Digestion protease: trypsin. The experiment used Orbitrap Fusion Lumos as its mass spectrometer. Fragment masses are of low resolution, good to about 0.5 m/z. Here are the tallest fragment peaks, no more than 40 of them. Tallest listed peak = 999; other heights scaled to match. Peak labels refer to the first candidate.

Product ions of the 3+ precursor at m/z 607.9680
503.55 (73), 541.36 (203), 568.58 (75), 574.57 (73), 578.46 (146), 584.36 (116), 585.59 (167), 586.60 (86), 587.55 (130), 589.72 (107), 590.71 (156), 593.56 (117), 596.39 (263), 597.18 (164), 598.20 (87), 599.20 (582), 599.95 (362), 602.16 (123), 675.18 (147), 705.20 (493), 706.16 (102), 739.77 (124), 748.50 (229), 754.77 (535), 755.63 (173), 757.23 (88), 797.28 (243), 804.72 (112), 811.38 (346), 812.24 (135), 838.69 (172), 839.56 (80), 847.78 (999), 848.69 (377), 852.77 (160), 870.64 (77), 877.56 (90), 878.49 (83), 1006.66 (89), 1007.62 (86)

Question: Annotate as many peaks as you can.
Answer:
mz,ion
585.59,y5
748.50,y6
877.56,y7
1006.66,y8
739.77,y12++
797.28,y13++
847.78,y14++
587.55,b5
757.23,b13++
838.69,b14++ or y14-H2O++
602.16,prec-H2O+++
586.60,y5 13C

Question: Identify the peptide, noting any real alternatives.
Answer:
1) KTDEITKEEYGAFYK | confident, 99%

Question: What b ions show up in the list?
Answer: b5 and b13.

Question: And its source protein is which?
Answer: Histidine kinase/HSP90-like ATPase domain-containing protein (SELMODRAFT_271009, D8RPR8), residues 276 to 290 (shared; other genes: 1).